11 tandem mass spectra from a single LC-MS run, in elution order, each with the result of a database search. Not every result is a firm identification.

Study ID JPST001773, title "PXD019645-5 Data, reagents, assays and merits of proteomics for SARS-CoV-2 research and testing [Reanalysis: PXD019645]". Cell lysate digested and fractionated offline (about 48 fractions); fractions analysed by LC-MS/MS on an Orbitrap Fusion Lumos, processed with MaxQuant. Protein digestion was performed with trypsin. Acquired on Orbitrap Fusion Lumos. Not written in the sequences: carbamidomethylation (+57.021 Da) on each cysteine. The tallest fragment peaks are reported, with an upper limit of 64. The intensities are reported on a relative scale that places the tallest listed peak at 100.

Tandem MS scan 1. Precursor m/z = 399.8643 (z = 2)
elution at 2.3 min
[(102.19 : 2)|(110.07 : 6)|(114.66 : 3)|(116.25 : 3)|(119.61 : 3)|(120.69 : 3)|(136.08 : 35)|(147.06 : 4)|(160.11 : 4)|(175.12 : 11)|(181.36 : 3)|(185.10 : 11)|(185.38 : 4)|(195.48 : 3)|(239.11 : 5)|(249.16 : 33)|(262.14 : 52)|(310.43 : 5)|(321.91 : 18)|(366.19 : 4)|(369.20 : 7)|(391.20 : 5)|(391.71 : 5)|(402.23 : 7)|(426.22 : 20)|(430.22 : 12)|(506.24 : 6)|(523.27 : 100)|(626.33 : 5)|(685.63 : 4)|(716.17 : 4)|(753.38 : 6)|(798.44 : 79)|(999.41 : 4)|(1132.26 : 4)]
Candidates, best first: unknown

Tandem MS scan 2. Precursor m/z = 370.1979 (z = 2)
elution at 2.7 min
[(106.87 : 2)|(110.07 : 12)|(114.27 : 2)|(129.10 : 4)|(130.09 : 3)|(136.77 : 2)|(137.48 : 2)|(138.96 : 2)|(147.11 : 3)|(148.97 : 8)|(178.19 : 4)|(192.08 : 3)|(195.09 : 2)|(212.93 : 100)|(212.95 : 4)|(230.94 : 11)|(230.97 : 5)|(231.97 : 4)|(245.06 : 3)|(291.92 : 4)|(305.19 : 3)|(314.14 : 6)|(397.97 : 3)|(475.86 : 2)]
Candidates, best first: unidentified

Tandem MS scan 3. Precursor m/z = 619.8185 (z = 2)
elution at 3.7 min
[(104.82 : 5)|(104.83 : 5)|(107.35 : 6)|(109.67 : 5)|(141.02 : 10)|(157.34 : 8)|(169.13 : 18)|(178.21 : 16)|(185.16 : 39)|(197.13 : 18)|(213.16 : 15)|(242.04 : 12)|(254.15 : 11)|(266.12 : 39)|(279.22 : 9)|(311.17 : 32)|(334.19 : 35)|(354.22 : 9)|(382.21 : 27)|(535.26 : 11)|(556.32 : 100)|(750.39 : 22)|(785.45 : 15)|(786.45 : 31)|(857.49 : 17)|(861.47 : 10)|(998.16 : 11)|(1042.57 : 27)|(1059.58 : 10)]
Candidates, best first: not identified

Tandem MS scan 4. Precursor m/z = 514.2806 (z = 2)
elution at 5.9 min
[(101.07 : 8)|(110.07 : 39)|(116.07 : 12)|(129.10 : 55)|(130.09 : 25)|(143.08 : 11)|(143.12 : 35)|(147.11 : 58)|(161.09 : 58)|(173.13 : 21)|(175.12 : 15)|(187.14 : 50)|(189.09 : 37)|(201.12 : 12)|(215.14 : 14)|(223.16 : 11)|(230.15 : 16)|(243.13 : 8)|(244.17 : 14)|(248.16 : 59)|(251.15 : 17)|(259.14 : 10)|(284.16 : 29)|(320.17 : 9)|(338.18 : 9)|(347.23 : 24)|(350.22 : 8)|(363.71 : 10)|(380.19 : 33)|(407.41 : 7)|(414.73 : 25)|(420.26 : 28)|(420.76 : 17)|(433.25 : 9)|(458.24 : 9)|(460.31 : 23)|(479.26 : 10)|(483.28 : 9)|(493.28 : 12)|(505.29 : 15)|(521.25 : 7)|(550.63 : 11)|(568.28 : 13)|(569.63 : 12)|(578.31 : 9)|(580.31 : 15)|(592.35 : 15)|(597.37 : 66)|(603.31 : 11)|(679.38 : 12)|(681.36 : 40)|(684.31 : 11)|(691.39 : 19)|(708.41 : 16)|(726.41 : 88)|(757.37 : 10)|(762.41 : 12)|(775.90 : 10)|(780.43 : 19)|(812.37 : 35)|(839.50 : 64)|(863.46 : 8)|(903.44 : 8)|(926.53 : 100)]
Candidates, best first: no reliable match

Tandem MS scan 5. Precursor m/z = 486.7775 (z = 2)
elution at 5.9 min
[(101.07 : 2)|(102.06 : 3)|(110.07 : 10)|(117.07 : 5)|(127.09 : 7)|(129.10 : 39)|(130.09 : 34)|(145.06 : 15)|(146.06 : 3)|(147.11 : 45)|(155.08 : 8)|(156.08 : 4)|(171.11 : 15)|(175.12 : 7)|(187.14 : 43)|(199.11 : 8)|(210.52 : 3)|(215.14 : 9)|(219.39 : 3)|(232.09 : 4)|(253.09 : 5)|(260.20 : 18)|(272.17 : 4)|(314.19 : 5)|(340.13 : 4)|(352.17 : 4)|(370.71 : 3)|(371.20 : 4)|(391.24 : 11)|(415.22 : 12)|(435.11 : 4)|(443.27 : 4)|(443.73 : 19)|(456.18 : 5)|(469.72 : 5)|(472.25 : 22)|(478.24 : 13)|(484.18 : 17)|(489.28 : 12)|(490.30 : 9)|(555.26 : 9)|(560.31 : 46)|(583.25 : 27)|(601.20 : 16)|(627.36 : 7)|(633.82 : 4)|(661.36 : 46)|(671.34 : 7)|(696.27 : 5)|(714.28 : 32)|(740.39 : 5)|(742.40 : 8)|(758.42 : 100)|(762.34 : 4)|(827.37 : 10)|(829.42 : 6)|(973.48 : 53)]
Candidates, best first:
* TLPTAGTVGR (85%)
Formula: C41H73N13O14
Matched intensity: 36%
Backbone bonds with an ion: 5 of 9
Peak assignments:
[(101.07 : 2) [n/a]|(102.06 : 3) [n/a]|(110.07 : 10) [n/a]|(117.07 : 5) [n/a]|(127.09 : 7) [n/a]|(129.10 : 39) [n/a]|(130.09 : 34) [n/a]|(145.06 : 15) [n/a]|(146.06 : 3) [n/a]|(147.11 : 45) [n/a]|(155.08 : 8) [n/a]|(156.08 : 4) [n/a]|(171.11 : 15) [n/a]|(175.12 : 7) [y1]|(187.14 : 43) [a2]|(199.11 : 8) [n/a]|(210.52 : 3) [n/a]|(215.14 : 9) [b2]|(219.39 : 3) [n/a]|(232.09 : 4) [n/a]|(253.09 : 5) [n/a]|(260.20 : 18) [n/a]|(272.17 : 4) [n/a]|(314.19 : 5) [y3-NH3]|(340.13 : 4) [n/a]|(352.17 : 4) [n/a]|(370.71 : 3) [y8-H2O 2+]|(371.20 : 4) [y8-NH3 2+]|(391.24 : 11) [n/a]|(415.22 : 12) [n/a]|(435.11 : 4) [n/a]|(443.27 : 4) [n/a]|(443.73 : 19) [n/a]|(456.18 : 5) [n/a]|(469.72 : 5) [n/a]|(472.25 : 22) [y5-NH3]|(478.24 : 13) [n/a]|(484.18 : 17) [n/a]|(489.28 : 12) [y5]|(490.30 : 9) [n/a]|(555.26 : 9) [n/a]|(560.31 : 46) [y6]|(583.25 : 27) [n/a]|(601.20 : 16) [n/a]|(627.36 : 7) [n/a]|(633.82 : 4) [n/a]|(661.36 : 46) [y7]|(671.34 : 7) [n/a]|(696.27 : 5) [n/a]|(714.28 : 32) [n/a]|(740.39 : 5) [n/a]|(742.40 : 8) [n/a]|(758.42 : 100) [y8]|(762.34 : 4) [n/a]|(827.37 : 10) [n/a]|(829.42 : 6) [n/a]|(973.48 : 53) [n/a]]

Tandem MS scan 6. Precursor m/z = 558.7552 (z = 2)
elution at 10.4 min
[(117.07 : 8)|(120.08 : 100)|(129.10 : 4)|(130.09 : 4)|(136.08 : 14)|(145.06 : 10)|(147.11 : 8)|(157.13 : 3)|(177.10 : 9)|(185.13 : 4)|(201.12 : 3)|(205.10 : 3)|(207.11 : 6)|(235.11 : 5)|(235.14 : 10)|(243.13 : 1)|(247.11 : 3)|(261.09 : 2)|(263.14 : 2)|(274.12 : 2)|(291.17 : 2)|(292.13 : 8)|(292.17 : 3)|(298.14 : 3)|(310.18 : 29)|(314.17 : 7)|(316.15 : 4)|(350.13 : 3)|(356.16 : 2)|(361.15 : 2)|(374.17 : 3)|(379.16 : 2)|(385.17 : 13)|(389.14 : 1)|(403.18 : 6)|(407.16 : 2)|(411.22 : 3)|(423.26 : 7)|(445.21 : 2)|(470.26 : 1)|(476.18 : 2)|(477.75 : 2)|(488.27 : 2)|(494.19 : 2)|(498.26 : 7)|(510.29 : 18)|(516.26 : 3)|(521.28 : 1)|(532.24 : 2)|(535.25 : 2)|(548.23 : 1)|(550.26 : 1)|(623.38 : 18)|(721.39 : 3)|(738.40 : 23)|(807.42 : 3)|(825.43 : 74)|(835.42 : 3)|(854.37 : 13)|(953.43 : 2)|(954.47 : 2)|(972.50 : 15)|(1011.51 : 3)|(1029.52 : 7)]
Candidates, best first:
* YVGFDSWDK (50%)
Peak assignments:
[(117.07 : 8) [n/a]|(120.08 : 100) [immonium F]|(129.10 : 4) [y1-H2O]|(130.09 : 4) [y1-NH3]|(136.08 : 14) [immonium Y]|(145.06 : 10) [n/a]|(147.11 : 8) [y1]|(157.13 : 3) [n/a]|(177.10 : 9) [n/a]|(185.13 : 4) [n/a]|(201.12 : 3) [n/a]|(205.10 : 3) [n/a]|(207.11 : 6) [n/a]|(235.11 : 5) [n/a]|(235.14 : 10) [a2]|(243.13 : 1) [n/a]|(247.11 : 3) [n/a]|(261.09 : 2) [n/a]|(263.14 : 2) [b2]|(274.12 : 2) [n/a]|(291.17 : 2) [n/a]|(292.13 : 8) [n/a]|(292.17 : 3) [a3]|(298.14 : 3) [n/a]|(310.18 : 29) [n/a]|(314.17 : 7) [n/a]|(316.15 : 4) [n/a]|(350.13 : 3) [FDS internal]|(356.16 : 2) [n/a]|(361.15 : 2) [n/a]|(374.17 : 3) [n/a]|(379.16 : 2) [n/a]|(385.17 : 13) [n/a]|(389.14 : 1) [DSW internal]|(403.18 : 6) [n/a]|(407.16 : 2) [GFDS internal]|(411.22 : 3) [n/a]|(423.26 : 7) [n/a]|(445.21 : 2) [n/a]|(470.26 : 1) [n/a]|(476.18 : 2) [n/a]|(477.75 : 2) [n/a]|(488.27 : 2) [n/a]|(494.19 : 2) [n/a]|(498.26 : 7) [n/a]|(510.29 : 18) [n/a]|(516.26 : 3) [n/a]|(521.28 : 1) [n/a]|(532.24 : 2) [n/a]|(535.25 : 2) [y4]|(548.23 : 1) [n/a]|(550.26 : 1) [n/a]|(623.38 : 18) [n/a]|(721.39 : 3) [n/a]|(738.40 : 23) [n/a]|(807.42 : 3) [n/a]|(825.43 : 74) [n/a]|(835.42 : 3) [n/a]|(854.37 : 13) [y7]|(953.43 : 2) [y8]|(954.47 : 2) [n/a]|(972.50 : 15) [n/a]|(1011.51 : 3) [n/a]|(1029.52 : 7) [n/a]]

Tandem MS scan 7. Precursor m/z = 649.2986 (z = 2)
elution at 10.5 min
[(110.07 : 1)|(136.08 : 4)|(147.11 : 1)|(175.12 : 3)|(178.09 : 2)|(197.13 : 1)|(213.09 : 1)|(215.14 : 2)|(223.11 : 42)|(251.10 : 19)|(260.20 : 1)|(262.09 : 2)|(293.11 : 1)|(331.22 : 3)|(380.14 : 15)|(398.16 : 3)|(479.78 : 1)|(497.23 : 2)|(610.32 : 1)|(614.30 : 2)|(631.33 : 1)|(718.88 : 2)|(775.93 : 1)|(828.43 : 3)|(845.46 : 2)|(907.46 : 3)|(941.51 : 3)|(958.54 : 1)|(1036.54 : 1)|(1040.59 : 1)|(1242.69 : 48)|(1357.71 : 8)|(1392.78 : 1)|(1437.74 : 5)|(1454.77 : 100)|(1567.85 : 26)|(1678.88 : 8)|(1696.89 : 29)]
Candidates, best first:
* M[Oxidation]NEGFEWQLK (50%)
Peak assignments:
[(110.07 : 1) [n/a]|(136.08 : 4) [n/a]|(147.11 : 1) [y1]|(175.12 : 3) [n/a]|(178.09 : 2) [n/a]|(197.13 : 1) [n/a]|(213.09 : 1) [n/a]|(215.14 : 2) [n/a]|(223.11 : 42) [n/a]|(251.10 : 19) [n/a]|(260.20 : 1) [y2]|(262.09 : 2) [b2]|(293.11 : 1) [n/a]|(331.22 : 3) [n/a]|(380.14 : 15) [n/a]|(398.16 : 3) [n/a]|(479.78 : 1) [n/a]|(497.23 : 2) [n/a]|(610.32 : 1) [n/a]|(614.30 : 2) [n/a]|(631.33 : 1) [n/a]|(718.88 : 2) [n/a]|(775.93 : 1) [n/a]|(828.43 : 3) [n/a]|(845.46 : 2) [n/a]|(907.46 : 3) [y7]|(941.51 : 3) [n/a]|(958.54 : 1) [n/a]|(1036.54 : 1) [n/a]|(1040.59 : 1) [n/a]|(1242.69 : 48) [n/a]|(1357.71 : 8) [n/a]|(1392.78 : 1) [n/a]|(1437.74 : 5) [n/a]|(1454.77 : 100) [n/a]|(1567.85 : 26) [n/a]|(1678.88 : 8) [n/a]|(1696.89 : 29) [n/a]]

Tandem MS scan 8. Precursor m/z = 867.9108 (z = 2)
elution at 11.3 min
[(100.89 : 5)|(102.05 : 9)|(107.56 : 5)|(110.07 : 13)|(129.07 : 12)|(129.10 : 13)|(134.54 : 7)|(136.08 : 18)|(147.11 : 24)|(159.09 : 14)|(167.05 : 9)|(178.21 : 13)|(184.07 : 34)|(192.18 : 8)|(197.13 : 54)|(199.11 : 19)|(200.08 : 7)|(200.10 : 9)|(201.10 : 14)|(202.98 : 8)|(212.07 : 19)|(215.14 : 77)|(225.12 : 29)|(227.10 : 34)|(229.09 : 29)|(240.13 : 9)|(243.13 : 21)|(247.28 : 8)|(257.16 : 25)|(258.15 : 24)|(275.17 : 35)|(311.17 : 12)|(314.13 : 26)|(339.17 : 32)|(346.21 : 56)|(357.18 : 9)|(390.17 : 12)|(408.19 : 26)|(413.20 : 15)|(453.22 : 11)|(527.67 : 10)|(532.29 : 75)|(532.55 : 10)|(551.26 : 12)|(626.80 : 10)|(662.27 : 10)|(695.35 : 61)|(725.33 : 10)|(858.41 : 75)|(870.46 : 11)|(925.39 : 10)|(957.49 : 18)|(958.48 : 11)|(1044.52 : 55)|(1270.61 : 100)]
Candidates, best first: none found

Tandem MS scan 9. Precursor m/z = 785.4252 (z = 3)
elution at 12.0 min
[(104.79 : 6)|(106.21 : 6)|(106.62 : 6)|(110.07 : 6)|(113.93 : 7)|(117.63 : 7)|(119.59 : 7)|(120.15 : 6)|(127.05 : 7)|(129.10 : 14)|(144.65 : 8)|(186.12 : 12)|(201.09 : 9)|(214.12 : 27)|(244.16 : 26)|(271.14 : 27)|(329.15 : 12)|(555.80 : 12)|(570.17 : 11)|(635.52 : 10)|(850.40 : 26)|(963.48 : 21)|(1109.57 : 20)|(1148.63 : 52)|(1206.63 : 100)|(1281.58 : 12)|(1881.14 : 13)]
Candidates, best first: unassigned

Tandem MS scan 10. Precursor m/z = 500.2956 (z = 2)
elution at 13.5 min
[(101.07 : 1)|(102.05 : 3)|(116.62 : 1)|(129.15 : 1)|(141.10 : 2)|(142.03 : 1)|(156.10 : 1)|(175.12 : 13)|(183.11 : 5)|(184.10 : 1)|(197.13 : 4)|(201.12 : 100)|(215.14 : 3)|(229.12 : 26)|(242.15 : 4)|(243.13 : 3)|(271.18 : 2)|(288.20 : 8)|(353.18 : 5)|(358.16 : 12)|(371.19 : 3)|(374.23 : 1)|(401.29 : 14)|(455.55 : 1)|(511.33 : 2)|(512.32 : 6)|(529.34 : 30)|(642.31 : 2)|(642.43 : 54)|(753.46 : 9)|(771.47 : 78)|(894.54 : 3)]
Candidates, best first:
* DLELQILR (98%)
Formula: C44H78N12O14
Matched intensity: 94%
Backbone bonds with an ion: 6 of 7
Peak assignments:
[(101.07 : 1) [immonium Q]|(102.05 : 3) [immonium E]|(116.62 : 1) [n/a]|(129.15 : 1) [n/a]|(141.10 : 2) [n/a]|(142.03 : 1) [n/a]|(156.10 : 1) [n/a]|(175.12 : 13) [y1]|(183.11 : 5) [n/a]|(184.10 : 1) [n/a]|(197.13 : 4) [n/a]|(201.12 : 100) [a2]|(215.14 : 3) [LE-CO internal]|(229.12 : 26) [b2]|(242.15 : 4) [LQ internal]|(243.13 : 3) [LE internal]|(271.18 : 2) [y2-NH3]|(288.20 : 8) [y2]|(353.18 : 5) [ELQ-H2O internal]|(358.16 : 12) [b3]|(371.19 : 3) [ELQ internal]|(374.23 : 1) [n/a]|(401.29 : 14) [y3]|(455.55 : 1) [n/a]|(511.33 : 2) [y4-H2O]|(512.32 : 6) [y4-NH3]|(529.34 : 30) [y4]|(642.31 : 2) [n/a]|(642.43 : 54) [y5]|(753.46 : 9) [y6-H2O]|(771.47 : 78) [y6]|(894.54 : 3) [n/a]]

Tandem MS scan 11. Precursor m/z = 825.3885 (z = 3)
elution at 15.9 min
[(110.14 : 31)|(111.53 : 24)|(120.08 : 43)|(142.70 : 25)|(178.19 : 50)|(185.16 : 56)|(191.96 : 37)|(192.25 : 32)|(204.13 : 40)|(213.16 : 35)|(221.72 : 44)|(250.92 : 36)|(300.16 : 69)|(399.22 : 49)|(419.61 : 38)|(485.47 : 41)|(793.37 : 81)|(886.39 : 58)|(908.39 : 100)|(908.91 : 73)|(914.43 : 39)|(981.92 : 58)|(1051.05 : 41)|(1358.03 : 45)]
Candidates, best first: unidentified